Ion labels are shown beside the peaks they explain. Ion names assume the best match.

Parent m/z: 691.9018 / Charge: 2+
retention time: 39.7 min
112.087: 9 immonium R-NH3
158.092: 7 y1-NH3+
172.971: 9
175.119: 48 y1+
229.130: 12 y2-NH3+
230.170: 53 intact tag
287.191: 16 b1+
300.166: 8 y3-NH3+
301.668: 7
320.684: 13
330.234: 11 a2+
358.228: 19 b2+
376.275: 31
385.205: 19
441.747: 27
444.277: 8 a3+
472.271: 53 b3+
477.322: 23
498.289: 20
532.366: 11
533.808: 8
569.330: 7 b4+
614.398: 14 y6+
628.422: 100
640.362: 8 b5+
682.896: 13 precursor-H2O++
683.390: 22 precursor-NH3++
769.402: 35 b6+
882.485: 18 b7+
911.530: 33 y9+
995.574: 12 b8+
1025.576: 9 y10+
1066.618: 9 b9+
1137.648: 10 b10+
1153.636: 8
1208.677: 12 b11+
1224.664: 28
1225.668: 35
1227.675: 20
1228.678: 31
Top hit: (tmt)-GANPAELLAAAR [99%]
Modifications: a TMT 6/10/11-plex tag on the N-terminus
Formula: C57[13C]4H104N17[15N]O18
Theoretical neutral mass: 1381.7881 Da
Precursor error: +0.7 ppm
Share of listed intensity explained: 54%
Bond coverage: 11 of 11
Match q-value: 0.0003
Protein match: Heterodisulfide reductase subunit E (DQK91_02320, A0A6P1ZQN0)
Location: 85-96
Protein's organism: Oceanidesulfovibrio marinus
Order not shown by the fragments: none

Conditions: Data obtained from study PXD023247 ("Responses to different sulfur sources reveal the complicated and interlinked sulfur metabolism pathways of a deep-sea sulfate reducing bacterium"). Species sampled: Oceanidesulfovibrio marinus. Conditions of this sample: run type: fraction series; strain: CS1; material: cells. Proteolytic enzyme: trypsin. Acquisition: HCD on Q Exactive Plus.